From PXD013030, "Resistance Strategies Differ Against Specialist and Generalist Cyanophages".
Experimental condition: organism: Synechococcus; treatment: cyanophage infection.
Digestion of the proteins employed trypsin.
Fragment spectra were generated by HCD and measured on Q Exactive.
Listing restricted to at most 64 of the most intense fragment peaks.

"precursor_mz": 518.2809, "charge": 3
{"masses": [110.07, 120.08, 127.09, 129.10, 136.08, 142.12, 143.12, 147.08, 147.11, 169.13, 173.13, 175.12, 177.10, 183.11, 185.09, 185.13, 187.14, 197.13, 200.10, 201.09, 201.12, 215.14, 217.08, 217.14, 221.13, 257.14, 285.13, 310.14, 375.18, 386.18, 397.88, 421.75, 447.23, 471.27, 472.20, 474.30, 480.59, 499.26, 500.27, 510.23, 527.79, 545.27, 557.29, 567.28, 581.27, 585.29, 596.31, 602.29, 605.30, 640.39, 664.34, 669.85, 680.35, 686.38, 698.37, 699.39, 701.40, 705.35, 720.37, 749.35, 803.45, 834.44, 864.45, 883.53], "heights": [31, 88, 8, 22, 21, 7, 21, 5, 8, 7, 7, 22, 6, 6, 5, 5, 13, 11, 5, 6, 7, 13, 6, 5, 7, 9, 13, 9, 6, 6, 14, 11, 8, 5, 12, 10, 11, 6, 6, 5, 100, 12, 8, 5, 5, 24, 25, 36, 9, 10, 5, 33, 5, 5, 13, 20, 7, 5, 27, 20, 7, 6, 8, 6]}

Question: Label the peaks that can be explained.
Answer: 527.79 [y9^2+]; 120.08 [imm(F)]; 669.85 [y11^2+]; 110.07 [imm(H)]; 720.37 [y12^2+]; 596.31 [b5]; 175.12 [y1]; 397.88 [y10^3+]; 187.14 [a2]; 285.13 [int FH]; 215.14 [b2]; 480.59 [y12^3+]; 421.75 [y7^2+]; 197.13 [b2-H2O]; 474.30 [y4]; 257.14 [int FH-CO]; 201.12 [int LS]; 173.13 [int LS-CO]; 183.11 [int LS-H2O]; 386.18 [int TFH]; 499.26 [b4]; 471.27 [a4]; 581.27 [int PDRPD]; 686.38 [y6]

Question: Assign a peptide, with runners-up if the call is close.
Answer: ITFHPDRPDVLSR
ID confidence: almost certain, 99%